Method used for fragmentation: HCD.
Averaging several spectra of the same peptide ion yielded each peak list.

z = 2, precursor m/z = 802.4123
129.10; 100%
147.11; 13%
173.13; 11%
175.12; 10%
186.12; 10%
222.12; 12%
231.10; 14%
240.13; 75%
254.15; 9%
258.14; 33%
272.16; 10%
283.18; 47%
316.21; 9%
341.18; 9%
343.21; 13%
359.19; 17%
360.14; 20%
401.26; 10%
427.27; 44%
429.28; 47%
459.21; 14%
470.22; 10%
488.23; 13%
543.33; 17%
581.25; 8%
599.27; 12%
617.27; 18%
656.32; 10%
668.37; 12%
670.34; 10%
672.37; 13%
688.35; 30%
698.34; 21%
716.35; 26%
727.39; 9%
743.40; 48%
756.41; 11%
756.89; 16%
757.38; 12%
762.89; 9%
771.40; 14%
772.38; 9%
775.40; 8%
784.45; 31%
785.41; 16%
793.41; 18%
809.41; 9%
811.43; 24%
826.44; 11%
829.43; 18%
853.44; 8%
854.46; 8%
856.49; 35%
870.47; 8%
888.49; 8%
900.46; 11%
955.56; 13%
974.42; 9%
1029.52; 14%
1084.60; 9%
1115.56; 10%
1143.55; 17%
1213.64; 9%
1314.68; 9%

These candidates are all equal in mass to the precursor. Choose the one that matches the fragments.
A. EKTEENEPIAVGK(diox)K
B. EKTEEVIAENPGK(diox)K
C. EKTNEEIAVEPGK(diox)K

Answer: B, EKTEEVIAENPGK(diox)K. The b and y ion matches total 5 for A, 12 for B and 4 for C.

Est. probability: 0.99
Peak assignments:
129.10 → y1-H2O
147.11 → y1
240.13 → b2-H2O
258.14 → b2
341.18 → b3-H2O
359.19 → b3
360.14 → internal-TEE
459.21 → internal-TEEV
470.22 → b4-H2O
488.23 → b4
599.27 → b5-H2O
617.27 → b5
688.35 → a6
698.34 → b6-H2O
716.35 → b6
757.38 → y7-H2O
775.40 → y7
793.41 → prec-H2O^2+
811.43 → b7-H2O
829.43 → b7
870.47 → y8-H2O
888.49 → y8
900.46 → b8
1029.52 → b9
1115.56 → a10
1143.55 → b10